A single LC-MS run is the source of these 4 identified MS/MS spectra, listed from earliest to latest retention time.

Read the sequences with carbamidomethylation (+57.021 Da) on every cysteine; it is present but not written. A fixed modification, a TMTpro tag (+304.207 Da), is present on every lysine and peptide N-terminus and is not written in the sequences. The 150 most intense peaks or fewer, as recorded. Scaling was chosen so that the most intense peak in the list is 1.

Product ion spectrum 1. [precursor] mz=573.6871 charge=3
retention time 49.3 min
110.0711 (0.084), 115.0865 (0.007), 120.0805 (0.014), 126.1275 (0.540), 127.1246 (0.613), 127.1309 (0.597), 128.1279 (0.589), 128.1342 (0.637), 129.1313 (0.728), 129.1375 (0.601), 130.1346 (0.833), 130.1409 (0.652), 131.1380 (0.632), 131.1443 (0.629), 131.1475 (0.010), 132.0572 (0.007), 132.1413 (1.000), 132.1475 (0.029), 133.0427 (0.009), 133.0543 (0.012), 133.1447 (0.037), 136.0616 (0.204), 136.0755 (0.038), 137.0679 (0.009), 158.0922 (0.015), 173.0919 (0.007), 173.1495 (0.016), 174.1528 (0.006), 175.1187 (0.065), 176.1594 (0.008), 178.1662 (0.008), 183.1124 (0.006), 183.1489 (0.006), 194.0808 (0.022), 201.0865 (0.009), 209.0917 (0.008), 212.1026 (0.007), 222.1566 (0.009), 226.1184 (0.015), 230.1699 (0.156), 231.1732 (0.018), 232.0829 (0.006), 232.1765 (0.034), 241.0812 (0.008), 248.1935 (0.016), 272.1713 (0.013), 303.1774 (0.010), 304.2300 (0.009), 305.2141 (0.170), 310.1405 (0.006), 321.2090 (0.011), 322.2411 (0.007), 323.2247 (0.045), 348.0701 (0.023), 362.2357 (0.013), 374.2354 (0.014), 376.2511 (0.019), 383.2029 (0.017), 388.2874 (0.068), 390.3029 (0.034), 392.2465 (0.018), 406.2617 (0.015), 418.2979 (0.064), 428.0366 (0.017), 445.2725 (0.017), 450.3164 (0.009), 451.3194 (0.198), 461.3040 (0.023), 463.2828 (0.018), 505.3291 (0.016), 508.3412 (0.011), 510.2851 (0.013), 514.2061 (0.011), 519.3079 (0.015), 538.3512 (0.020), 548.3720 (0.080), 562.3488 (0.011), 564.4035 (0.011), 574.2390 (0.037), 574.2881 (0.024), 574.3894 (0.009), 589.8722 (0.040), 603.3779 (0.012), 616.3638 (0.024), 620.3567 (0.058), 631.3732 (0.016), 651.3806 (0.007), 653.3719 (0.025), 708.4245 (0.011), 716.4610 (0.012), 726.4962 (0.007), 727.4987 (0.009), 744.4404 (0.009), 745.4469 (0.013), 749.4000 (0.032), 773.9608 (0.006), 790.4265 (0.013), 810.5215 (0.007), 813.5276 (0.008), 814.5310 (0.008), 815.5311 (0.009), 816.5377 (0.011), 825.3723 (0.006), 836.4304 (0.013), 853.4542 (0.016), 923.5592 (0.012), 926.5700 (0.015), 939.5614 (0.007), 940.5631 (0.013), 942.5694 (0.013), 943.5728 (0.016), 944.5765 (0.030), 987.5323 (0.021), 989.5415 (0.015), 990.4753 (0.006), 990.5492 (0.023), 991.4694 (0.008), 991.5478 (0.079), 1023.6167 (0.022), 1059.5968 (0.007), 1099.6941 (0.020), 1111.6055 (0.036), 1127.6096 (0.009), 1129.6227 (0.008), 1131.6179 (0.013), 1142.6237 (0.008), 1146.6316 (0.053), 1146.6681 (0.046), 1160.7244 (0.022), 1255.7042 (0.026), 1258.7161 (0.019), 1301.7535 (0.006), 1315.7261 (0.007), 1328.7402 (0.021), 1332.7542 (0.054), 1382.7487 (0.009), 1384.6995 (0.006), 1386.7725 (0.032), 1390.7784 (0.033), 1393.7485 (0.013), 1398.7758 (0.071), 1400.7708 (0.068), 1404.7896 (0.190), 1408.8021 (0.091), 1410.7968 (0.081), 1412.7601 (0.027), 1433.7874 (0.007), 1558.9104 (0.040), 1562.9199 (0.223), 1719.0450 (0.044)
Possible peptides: {"LSDESKK": "90%"}
Modifications: only the fixed ones
Calculated monoisotopic mass: 1718.0396 Da
Bond coverage: 6 of 6
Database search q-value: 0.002
Measured neutral mass: 1718.039 Da
Marked peaks: 132.14 is reporter, 130.13 is reporter, 129.13 is reporter, 130.14 is reporter, 128.13 is reporter, 131.14 is reporter, 131.14 is reporter, 127.12 is reporter, 129.14 is reporter, 127.13 is reporter, 128.13 is reporter, 126.13 is reporter, 451.32 is y1, 305.21 is intact tag, 418.30 is b1, 620.36 is b3, 1719.05 is parent, 133.14 is reporter, 390.30 is a1, 749.40 is b4, 132.15 is reporter, 1099.69 is y4, 505.33 is b2, 836.43 is b5, 131.15 is reporter, 651.38 is y6 2+, 1301.75 is y6

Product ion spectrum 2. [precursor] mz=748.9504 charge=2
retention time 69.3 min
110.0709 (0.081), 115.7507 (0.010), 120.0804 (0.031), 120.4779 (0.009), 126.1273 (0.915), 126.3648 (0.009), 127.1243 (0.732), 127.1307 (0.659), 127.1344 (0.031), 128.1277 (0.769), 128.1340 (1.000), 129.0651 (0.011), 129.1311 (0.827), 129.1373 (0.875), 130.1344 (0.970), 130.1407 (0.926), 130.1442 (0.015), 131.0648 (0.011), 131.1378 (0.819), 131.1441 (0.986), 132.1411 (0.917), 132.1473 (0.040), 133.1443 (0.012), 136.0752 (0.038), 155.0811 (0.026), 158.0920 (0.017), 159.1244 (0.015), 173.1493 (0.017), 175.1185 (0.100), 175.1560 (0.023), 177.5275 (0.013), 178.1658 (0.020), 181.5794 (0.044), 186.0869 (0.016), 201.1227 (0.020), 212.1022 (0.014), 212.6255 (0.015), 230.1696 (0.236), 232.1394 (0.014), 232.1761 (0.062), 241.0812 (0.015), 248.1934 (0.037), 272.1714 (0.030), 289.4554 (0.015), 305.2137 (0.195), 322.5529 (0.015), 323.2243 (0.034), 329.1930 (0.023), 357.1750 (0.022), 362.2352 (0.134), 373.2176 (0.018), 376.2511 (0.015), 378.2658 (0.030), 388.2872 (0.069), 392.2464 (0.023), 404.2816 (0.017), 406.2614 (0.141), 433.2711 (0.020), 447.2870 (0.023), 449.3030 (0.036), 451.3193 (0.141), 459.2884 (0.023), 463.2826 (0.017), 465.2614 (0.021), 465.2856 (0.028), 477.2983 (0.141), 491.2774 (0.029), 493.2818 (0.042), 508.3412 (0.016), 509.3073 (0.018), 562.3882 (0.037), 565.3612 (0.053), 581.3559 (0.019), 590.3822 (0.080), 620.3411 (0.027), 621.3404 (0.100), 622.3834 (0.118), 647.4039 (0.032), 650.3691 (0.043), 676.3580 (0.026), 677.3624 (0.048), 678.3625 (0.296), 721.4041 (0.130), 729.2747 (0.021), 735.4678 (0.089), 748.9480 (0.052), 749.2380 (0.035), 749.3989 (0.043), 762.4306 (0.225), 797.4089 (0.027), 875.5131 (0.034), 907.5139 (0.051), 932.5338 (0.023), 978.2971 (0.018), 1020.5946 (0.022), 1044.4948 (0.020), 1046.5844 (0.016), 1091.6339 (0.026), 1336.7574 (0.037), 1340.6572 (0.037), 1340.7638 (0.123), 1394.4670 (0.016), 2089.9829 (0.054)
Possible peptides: {"TALGDIGNK": "99%"}
Modifications: only the fixed ones
Calculated monoisotopic mass: 1495.8855 Da
Bond coverage: 8 of 8
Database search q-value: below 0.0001
Measured neutral mass: 1495.886 Da
Marked peaks: 128.13 is reporter, 131.14 is reporter, 130.13 is reporter, 130.14 is reporter, 132.14 is reporter, 126.13 is reporter, 129.14 is reporter, 129.13 is reporter, 131.14 is reporter, 128.13 is reporter, 127.12 is reporter, 127.13 is reporter, 762.43 is b5, 305.21 is intact tag, 451.32 is y1, 477.30 is b2, 406.26 is b1, 622.38 is y3, 735.47 is y4, 590.38 is b3, 565.36 is y2, 748.95 is parent 2+, 907.51 is y6, 132.15 is reporter, 562.39 is a3, 449.30 is a2, 875.51 is b6, 647.40 is b4, 127.13 is reporter, 378.27 is a1, 1091.63 is y8, 932.53 is b7, 459.29 is b2-H2O, 1020.59 is y7, 357.18 is ALGD internal, 1046.58 is b8, 130.14 is reporter, 133.14 is reporter

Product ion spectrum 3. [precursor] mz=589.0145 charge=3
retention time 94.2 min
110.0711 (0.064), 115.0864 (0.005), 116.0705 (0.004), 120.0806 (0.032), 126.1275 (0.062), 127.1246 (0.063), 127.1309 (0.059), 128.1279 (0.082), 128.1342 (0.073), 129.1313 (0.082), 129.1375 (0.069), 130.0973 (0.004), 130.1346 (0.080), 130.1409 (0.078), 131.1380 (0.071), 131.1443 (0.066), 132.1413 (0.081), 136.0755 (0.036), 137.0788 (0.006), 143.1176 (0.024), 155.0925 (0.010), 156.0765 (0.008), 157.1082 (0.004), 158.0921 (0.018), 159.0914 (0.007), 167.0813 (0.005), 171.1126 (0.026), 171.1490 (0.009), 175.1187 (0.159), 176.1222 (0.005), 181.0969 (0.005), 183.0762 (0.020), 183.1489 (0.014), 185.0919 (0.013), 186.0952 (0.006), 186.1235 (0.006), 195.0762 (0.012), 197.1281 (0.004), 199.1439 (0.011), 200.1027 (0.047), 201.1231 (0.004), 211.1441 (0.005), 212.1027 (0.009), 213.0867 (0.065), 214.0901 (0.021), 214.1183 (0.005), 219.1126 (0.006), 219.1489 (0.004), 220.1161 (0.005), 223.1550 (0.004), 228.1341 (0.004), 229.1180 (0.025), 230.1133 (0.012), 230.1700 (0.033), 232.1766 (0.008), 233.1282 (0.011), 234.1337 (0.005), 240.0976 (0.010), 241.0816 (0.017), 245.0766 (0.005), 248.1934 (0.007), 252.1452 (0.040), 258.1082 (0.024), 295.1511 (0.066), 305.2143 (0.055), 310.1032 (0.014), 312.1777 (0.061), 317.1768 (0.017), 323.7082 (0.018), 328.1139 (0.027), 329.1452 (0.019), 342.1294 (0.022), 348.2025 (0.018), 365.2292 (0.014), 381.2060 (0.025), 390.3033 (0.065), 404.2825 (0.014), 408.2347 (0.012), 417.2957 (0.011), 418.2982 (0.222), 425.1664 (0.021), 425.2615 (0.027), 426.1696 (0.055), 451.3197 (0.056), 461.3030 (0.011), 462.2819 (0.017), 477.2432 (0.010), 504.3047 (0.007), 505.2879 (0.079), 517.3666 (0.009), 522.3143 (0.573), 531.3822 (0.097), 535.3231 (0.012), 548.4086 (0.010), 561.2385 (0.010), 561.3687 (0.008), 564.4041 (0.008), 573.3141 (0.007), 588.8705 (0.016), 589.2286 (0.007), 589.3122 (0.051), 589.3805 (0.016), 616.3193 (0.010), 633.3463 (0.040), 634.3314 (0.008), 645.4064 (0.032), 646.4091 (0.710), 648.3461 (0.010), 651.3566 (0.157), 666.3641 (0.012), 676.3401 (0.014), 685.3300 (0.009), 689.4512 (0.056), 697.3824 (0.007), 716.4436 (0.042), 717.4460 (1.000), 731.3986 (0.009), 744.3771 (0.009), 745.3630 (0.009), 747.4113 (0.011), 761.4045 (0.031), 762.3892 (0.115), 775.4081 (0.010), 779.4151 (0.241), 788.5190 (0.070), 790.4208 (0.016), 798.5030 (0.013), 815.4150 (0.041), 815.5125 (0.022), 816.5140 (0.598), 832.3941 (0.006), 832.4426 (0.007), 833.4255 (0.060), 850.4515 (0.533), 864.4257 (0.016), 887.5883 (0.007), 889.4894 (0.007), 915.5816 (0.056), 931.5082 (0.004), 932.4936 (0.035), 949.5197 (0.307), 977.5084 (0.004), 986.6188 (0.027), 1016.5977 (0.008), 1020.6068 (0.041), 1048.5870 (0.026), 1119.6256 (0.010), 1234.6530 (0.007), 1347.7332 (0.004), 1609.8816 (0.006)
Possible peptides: {"ILDAVVAQEPLHR": "99%"}
Modifications: only the fixed ones
Calculated monoisotopic mass: 1764.0219 Da
Bond coverage: 12 of 12
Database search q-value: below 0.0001
Measured neutral mass: 1764.022 Da
Marked peaks: 717.45 is b4, 646.41 is b3, 816.51 is b5, 522.31 is y4, 850.45 is y7, 949.52 is y8, 779.42 is y6, 418.30 is b1, 175.12 is y1, 651.36 is y5, 762.39 is y6-NH3, 531.38 is b2, 128.13 is reporter, 129.13 is reporter, 132.14 is reporter, 130.13 is reporter, 505.29 is y4-NH3, 130.14 is reporter, 128.13 is reporter, 131.14 is reporter, 788.52 is a5, 129.14 is reporter, 295.15 is y2-NH3, 131.14 is reporter, 390.30 is a1, 110.07 is immonium H, 127.12 is reporter, 126.13 is reporter, 312.18 is y2, 833.43 is y7-NH3, 127.13 is reporter, 689.45 is a4, 915.58 is b6, 305.21 is intact tag, 200.10 is AQ internal, 633.35 is y5-H2O, 932.49 is y8-NH3, 761.40 is y6-H2O, 986.62 is b7, 425.26 is y3, 171.11 is AV internal, 1048.59 is y9, 229.12 is LD internal, 381.21 is y6-H2O 2+, 258.11 is QE internal, 143.12 is AV-CO internal, 329.15 is AQE internal, 158.09 is y1-NH3, 348.20 is PLH internal, 317.18 is y5-H2O 2+, 183.15 is PL-CO internal, 798.50 is b5-H2O, 408.23 is y3-NH3, 230.11 is QE-CO internal, 199.14 is VV internal, 1119.63 is y10, 477.24 is EPLH internal, 240.10 is QE-H2O internal, 171.15 is VV-CO internal, 634.33 is y5-NH3, 887.59 is a6, 832.44 is y7-H2O, 504.30 is y4-H2O, 1234.65 is y11, 176.12 is y1 13C, 211.14 is PL internal, 157.11 is y1-H2O, 201.12 is LD-CO internal, 1347.73 is y12, 931.51 is y8-H2O

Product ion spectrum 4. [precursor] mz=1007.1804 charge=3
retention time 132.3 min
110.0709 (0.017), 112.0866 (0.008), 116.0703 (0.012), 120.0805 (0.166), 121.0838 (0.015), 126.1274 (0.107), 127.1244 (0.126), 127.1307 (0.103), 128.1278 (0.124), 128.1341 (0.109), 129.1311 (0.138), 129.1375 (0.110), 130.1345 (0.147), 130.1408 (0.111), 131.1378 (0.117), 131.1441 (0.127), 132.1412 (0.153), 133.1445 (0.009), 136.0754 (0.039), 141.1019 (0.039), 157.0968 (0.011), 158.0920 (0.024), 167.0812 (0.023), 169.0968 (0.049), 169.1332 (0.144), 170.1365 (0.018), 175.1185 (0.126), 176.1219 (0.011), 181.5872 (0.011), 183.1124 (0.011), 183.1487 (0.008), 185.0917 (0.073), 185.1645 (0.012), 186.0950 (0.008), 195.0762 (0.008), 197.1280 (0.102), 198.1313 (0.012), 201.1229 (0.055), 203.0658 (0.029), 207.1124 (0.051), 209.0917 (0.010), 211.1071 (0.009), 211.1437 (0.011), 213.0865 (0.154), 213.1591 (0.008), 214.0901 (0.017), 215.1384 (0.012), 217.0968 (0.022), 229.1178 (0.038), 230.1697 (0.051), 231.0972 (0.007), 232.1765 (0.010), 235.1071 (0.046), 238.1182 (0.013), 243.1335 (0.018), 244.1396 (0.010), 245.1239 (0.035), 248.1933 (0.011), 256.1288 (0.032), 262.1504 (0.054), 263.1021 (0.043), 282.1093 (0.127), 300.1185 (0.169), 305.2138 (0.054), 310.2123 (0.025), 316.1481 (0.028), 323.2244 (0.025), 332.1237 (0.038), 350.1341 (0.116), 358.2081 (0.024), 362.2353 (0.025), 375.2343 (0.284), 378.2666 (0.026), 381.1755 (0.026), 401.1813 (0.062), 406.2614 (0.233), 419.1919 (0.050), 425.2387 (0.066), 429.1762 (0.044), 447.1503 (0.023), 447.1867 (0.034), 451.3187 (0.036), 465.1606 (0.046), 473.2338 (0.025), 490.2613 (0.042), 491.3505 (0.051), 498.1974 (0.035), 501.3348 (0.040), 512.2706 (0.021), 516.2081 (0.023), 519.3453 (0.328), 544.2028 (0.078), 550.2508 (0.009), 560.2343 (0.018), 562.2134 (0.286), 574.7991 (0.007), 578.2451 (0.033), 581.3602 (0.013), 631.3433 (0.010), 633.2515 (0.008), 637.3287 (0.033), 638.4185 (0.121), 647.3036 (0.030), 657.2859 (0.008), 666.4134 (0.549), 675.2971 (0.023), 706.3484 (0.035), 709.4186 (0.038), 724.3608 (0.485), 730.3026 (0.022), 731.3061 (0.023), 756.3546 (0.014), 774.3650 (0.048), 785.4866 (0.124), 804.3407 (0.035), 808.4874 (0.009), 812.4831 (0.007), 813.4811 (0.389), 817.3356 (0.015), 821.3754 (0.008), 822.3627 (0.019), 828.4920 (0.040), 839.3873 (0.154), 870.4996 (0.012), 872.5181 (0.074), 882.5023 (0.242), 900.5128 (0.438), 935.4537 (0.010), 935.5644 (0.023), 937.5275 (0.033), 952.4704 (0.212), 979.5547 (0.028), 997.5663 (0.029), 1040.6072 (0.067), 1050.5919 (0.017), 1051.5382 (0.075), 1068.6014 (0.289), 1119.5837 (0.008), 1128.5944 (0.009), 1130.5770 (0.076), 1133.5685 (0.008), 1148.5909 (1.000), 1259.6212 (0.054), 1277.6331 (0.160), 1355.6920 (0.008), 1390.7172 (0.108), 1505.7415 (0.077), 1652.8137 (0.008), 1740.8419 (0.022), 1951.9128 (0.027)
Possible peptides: {"TLFFSPAPDSFDLEPVLDSFDLSR": "99%"}
Modifications: only the fixed ones
Calculated monoisotopic mass: 3018.5187 Da
Bond coverage: 21 of 23
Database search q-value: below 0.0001
Measured neutral mass: 3018.519 Da
Marked peaks: 1148.59 is y10, 666.41 is b3, 724.36 is y6, 900.51 is b5, 813.48 is b4, 519.35 is b2, 1068.60 is b7, 562.21 is PDSFD internal, 375.23 is y3, 882.50 is b5-H2O, 406.26 is b1, 952.47 is y8, 300.12 is PDS internal, 120.08 is immonium F, 1277.63 is y11, 839.39 is y7, 213.09 is PD internal, 132.14 is reporter, 130.13 is reporter, 169.13 is PV-CO internal, 129.13 is reporter, 282.11 is PDS-H2O internal, 131.14 is reporter, 127.12 is reporter, 175.12 is y1, 128.13 is reporter, 785.49 is a4, 638.42 is a3, 131.14 is reporter, 350.13 is DSF internal, 130.14 is reporter, 129.14 is reporter, 128.13 is reporter, 1390.72 is y12, 126.13 is reporter, 127.13 is reporter, 197.13 is PV internal, 1505.74 is y13, 1130.58 is y10-H2O, 1051.54 is y9, 872.52 is a5, 185.09 is SP internal, 1040.61 is a7, 425.24 is PVLD internal, 201.12 is LS internal, 305.21 is intact tag, 262.15 is y2, 1259.62 is y11-H2O, 491.35 is a2, 207.11 is FS-CO internal, 169.10 is PA internal, 465.16 is DSFD internal, 235.11 is FS internal, 263.10 is FD internal, 490.26 is y4, 501.33 is b2-H2O, 141.10 is PA-CO internal, 332.12 is DSF-H2O internal, 229.12 is DL internal, 245.12 is y2-NH3, 706.35 is y6-H2O, 447.19 is PDSF internal, 637.33 is y5, 256.13 is SPA internal, 203.07 is DS internal, 997.57 is b6, 316.15 is LDS internal, 979.55 is b6-H2O, 1951.91 is y17, 378.27 is a1, 381.18 is PAPD internal, 310.21 is PVL internal, 473.23 is y4-NH3, 358.21 is y3-NH3, 158.09 is y1-NH3, 675.30 is PDSFDL internal, 167.08 is SP-H2O internal, 217.10 is FS-H2O internal, 512.27 is PVLDS internal, 822.36 is y7-NH3, 243.13 is LE internal, 170.14 is PV-CO internal 13C, 214.09 is PD internal 13C, 1050.59 is b7-H2O, 121.08 is immonium F 13C, 238.12 is SPA-H2O internal, 185.16 is VL-CO internal, 198.13 is PV internal 13C, 215.14 is LE-CO internal, 157.10 is SP-CO internal, 176.12 is y1 13C, 183.11 is LS-H2O internal, 244.14 is y2-H2O, 133.14 is reporter, 1652.81 is y14, 821.38 is y7-H2O, 186.10 is SP internal 13C, 112.09 is immonium R-NH3, 213.16 is VL internal, 574.80 is y10 2+

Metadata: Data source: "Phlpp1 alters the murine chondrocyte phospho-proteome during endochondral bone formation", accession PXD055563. The analysed material came from Mus musculus. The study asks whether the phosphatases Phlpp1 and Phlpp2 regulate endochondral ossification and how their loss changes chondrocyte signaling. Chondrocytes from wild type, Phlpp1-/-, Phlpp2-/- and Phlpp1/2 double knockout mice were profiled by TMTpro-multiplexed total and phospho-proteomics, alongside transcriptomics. Sample details: material: chondrocytes; extract: total protein (unenriched); fraction: 09. Protease for the digest: trypsin. The experiment used Orbitrap Fusion Lumos as its mass spectrometer.